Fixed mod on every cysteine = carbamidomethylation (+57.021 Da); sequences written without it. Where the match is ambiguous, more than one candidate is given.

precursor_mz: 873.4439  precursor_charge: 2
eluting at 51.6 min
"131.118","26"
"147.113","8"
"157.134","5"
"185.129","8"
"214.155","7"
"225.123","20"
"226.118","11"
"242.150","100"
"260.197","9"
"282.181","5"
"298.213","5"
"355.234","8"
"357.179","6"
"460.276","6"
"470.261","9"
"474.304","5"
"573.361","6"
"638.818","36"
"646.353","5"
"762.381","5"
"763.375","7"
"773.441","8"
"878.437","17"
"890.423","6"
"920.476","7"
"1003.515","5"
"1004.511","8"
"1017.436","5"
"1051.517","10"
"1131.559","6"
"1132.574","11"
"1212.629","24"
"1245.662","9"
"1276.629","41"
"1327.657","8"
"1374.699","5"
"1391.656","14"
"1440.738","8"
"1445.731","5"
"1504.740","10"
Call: LQIDPQMM(ox)AELAEIK
Confidence in the match: 95%
Modifications: oxidation on M8
Formula: C75H128N18O25S2
Bonds covered: 10 of 14
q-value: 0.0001
Protein: Signal recognition particle protein (ffh, P74214)
Taxon: Synechocystis sp.
Measured neutral mass: 1744.873 Da
Residues the ladder does not order: L1-Q2, P5-Q6, A9-E10, A12-E13
Ions assigned:
"131.118","26" (?)
"147.113","8" (y1)
"157.134","5" (internal-LA-CO)
"185.129","8" (internal-LA)
"214.155","7" (a2)
"225.123","20" (b2-NH3)
"226.118","11" (internal-PQ)
"242.150","100" (b2)
"260.197","9" (y2)
"282.181","5" (?)
"298.213","5" (?)
"355.234","8" (b3)
"357.179","6" (internal-QID)
"460.276","6" (y4)
"470.261","9" (b4)
"474.304","5" (?)
"573.361","6" (y5)
"638.818","36" (y11++)
"646.353","5" (?)
"762.381","5" (?)
"763.375","7" (?)
"773.441","8" (y7)
"878.437","17" (?)
"890.423","6" (?)
"920.476","7" (y8)
"1003.515","5" (?)
"1004.511","8" (?)
"1017.436","5" (?)
"1051.517","10" (y9)
"1131.559","6" (?)
"1132.574","11" (?)
"1212.629","24" (y11-CH4SO)
"1245.662","9" (?)
"1276.629","41" (y11)
"1327.657","8" (y12-CH4SO)
"1374.699","5" (?)
"1391.656","14" (y12)
"1440.738","8" (y13-CH4SO)
"1445.731","5" (?)
"1504.740","10" (y13)

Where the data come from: The biological source of the sample is Synechocystis sp. PCC 6803 substr. GT-I. Sample conditions: strain: PCC 6803 substrain GT-I; material: cells; medium: BG-11; setting: turbidostat photobioreactor, artificial day-night light regime, 7% CO2. The digest was prepared with trypsin. Spectra were recorded on Q Exactive HF using HCD fragmentation.